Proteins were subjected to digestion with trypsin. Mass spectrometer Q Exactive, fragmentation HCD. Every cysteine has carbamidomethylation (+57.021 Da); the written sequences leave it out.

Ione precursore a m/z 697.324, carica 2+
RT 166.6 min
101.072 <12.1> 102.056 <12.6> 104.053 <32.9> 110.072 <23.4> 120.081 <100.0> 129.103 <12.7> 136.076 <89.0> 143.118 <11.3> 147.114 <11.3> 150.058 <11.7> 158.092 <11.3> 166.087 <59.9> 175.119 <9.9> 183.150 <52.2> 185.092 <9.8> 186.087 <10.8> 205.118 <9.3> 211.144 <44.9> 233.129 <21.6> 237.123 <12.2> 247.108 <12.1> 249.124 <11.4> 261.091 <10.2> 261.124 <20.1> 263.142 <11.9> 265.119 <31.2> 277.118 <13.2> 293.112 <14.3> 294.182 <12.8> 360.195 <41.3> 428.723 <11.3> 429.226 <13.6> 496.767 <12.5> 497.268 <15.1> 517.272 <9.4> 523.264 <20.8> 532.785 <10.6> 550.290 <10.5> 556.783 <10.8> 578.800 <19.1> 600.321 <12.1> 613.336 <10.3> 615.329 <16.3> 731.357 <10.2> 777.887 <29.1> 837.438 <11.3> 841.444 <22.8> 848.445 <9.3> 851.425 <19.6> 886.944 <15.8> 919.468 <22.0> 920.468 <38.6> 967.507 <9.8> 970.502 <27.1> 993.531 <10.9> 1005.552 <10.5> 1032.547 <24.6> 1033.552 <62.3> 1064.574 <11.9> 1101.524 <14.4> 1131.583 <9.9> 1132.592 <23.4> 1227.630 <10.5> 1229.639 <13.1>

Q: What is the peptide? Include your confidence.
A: EYMESFEAIFK
Match probability: 0.95

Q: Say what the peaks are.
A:
* 147.114 = y1
* 294.182 = y2
* 841.444 = y7
* 970.502 = y8
* 1101.524 = y9
* 293.112 = b2
* 129.103 = y1-H2O
* 102.056 = a1
* 265.119 = a2
* 104.053 = immonium M
* 120.081 = immonium F
* 136.076 = immonium Y

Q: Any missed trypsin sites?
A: It has none.

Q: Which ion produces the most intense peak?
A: m/z 120.081 = immonium F; the immonium ion of phenylalanine.